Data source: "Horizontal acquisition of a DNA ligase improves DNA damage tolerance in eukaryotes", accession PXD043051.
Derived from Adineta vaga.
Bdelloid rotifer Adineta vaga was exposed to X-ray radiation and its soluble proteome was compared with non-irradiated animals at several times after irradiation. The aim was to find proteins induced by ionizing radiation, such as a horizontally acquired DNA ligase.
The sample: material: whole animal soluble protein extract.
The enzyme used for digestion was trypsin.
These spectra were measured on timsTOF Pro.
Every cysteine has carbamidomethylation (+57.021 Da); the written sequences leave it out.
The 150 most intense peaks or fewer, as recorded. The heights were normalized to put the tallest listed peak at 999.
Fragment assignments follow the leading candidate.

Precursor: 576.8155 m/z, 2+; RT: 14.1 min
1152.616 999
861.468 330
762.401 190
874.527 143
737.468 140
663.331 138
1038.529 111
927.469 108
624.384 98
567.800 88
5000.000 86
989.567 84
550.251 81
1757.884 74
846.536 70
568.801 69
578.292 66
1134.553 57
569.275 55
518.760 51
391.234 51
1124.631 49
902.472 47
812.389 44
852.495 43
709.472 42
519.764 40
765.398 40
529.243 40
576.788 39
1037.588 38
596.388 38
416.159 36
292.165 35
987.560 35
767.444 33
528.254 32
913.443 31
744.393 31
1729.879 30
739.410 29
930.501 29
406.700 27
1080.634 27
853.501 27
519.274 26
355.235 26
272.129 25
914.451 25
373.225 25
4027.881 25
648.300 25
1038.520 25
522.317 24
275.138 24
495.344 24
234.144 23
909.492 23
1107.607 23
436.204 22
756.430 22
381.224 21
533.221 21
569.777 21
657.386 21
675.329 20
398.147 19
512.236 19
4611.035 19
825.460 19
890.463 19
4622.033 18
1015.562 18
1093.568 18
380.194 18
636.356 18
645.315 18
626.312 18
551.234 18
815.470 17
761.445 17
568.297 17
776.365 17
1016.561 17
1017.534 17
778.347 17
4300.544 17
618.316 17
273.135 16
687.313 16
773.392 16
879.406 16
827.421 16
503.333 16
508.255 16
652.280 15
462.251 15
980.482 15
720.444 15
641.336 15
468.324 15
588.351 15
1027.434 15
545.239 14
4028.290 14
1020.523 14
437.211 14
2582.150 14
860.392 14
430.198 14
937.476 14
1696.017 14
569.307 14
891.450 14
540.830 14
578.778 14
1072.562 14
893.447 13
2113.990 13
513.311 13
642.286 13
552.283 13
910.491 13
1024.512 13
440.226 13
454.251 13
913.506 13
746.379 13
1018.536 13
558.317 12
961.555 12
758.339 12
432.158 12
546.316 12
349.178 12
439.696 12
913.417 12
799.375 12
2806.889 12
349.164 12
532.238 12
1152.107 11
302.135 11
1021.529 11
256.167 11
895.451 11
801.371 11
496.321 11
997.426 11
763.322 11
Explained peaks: 234.144: y2 +SK, 436.204: y4 +SD, 550.251: y5 +N, 663.331: y6 +L, 762.401: y7 +V, 861.468: y8 +V, 989.567: y9 +K, 292.165: b2 +YK, 391.234: b3 +V, 532.238: y5-H2O, 533.221: y5-NH3, 645.315: y6-H2O, 744.393: y7-H2O, 275.138: b2-NH3, 373.225: b3-H2O, 902.472: b8-NH3
Assignment: YKVVLNSDSK 99%
Formula: C51H85N13O17
Calculated monoisotopic mass: 1151.6186 Da
Matched intensity: 20%
Cleavages seen: 7 of 9
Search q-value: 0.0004
Neutral mass: 1151.616 Da